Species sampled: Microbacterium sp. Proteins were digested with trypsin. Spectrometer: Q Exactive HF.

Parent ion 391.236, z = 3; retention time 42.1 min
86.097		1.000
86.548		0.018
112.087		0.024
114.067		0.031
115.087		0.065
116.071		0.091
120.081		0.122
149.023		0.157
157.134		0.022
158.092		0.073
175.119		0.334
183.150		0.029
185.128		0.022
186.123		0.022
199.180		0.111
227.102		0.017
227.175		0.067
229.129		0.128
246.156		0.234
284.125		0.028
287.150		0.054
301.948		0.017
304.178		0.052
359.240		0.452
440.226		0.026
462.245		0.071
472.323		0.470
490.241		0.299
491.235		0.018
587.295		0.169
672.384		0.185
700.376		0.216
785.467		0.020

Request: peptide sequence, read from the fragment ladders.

The precursor's neutral mass is 1170.686 Da, given m/z 391.236 and charge 3+.

From the C-terminus, the y series, with water plus one proton (19.018) as its origin:
y1 175.119: +156.101 = R
y2 246.156: +71.037 = A
y3 359.240: +113.084 = L/I
y4 472.323: +113.083 = L/I
Spacing between the final y ion and MH+: 699.37 = an unread stretch

The b ladder begins at 1.007 (a proton) and is read from the N-terminus:
b2 304.178: +303.171 = a mass that would fit F + R
b? 490.241: +186.063 = a mass that would fit W, or A + D, or E + G
b? 587.295: +97.054 = P
b? 700.376: +113.081 = L/I

These steps get as far as [303.171][186.063]PLLLAR, leaving the gaps open. L is written for L/I.

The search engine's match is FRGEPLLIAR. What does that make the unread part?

- FR: calculated 303.170, observed 303.171
- GE: calculated 186.064, observed 186.063
The whole peptide comes to 1170.687 Da, against 1170.686 measured.

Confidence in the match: 0.99
Annotation:
175.119 → y1
246.156 → y2
359.240 → y3
472.323 → y4
304.178 → b2
490.241 → b4
587.295 → b5
700.376 → b6
158.092 → y1-NH3
229.129 → y2-NH3
287.150 → b2-NH3
462.245 → a4
672.384 → a6
157.134 → internal IA-CO
185.128 → internal IA
199.180 → internal LL-CO
227.102 → internal EP
227.175 → internal LL
284.125 → internal GEP
440.226 → internal RGEP
86.097 → immonium L/I
112.087 → immonium R-NH3
120.081 → immonium F